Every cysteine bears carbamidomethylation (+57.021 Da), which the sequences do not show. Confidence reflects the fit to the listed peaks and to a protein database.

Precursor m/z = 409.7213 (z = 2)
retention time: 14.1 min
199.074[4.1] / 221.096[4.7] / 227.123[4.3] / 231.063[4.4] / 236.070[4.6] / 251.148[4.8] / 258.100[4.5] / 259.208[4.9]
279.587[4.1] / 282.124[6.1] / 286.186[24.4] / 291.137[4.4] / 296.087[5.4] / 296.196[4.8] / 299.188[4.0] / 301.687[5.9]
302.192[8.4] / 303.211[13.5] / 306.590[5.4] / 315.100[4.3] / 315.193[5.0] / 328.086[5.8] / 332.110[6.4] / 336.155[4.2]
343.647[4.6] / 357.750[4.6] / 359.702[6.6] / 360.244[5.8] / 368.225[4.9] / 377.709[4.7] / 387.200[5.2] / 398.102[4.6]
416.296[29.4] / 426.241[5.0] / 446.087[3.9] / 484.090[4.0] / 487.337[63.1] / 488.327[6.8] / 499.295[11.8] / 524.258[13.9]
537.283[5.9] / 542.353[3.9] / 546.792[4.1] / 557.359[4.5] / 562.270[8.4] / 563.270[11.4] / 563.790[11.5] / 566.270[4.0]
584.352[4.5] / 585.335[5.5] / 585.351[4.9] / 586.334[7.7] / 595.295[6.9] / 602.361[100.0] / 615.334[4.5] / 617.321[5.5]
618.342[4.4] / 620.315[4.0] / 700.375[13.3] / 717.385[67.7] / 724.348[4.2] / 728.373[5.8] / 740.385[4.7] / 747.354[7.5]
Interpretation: TDDAIKR (confident)
Intensity explained: 54%; Cleavages seen: 5 of 6; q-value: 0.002; Source protein: Ribosome-recycling factor (frr, B8GWS0); Residues: 167-173; Protein's organism: Caulobacter vibrioides
Annotated peaks:
199.074[4.1] b2-H2O / 221.096[4.7] ? / 227.123[4.3] ? / 231.063[4.4] internal DD / 236.070[4.6] ? / 251.148[4.8] ? / 258.100[4.5] ? / 259.208[4.9] ?
279.587[4.1] ? / 282.124[6.1] ? / 286.186[24.4] y2-NH3 / 291.137[4.4] ? / 296.087[5.4] ? / 296.196[4.8] ? / 299.188[4.0] ? / 301.687[5.9] y5 2+
302.192[8.4] ? / 303.211[13.5] y2 / 306.590[5.4] ? / 315.100[4.3] ? / 315.193[5.0] ? / 328.086[5.8] ? / 332.110[6.4] b3 / 336.155[4.2] ?
343.647[4.6] ? / 357.750[4.6] ? / 359.702[6.6] ? / 360.244[5.8] ? / 368.225[4.9] ? / 377.709[4.7] ? / 387.200[5.2] ? / 398.102[4.6] ?
416.296[29.4] y3 / 426.241[5.0] ? / 446.087[3.9] ? / 484.090[4.0] ? / 487.337[63.1] y4 / 488.327[6.8] ? / 499.295[11.8] ? / 524.258[13.9] ?
537.283[5.9] ? / 542.353[3.9] ? / 546.792[4.1] ? / 557.359[4.5] ? / 562.270[8.4] ? / 563.270[11.4] ? / 563.790[11.5] ? / 566.270[4.0] ?
584.352[4.5] y5-H2O / 585.335[5.5] y5-NH3 / 585.351[4.9] ? / 586.334[7.7] ? / 595.295[6.9] ? / 602.361[100.0] y5 / 615.334[4.5] ? / 617.321[5.5] ?
618.342[4.4] ? / 620.315[4.0] ? / 700.375[13.3] y6-NH3 / 717.385[67.7] y6 / 724.348[4.2] ? / 728.373[5.8] ? / 740.385[4.7] ? / 747.354[7.5] ?

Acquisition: The origin of the sample is Caulobacter vibrioides NA1000. The sample: strain: NA1000; material: whole cells. The proteins were cleaved with trypsin. The peptides were measured on timsTOF Pro.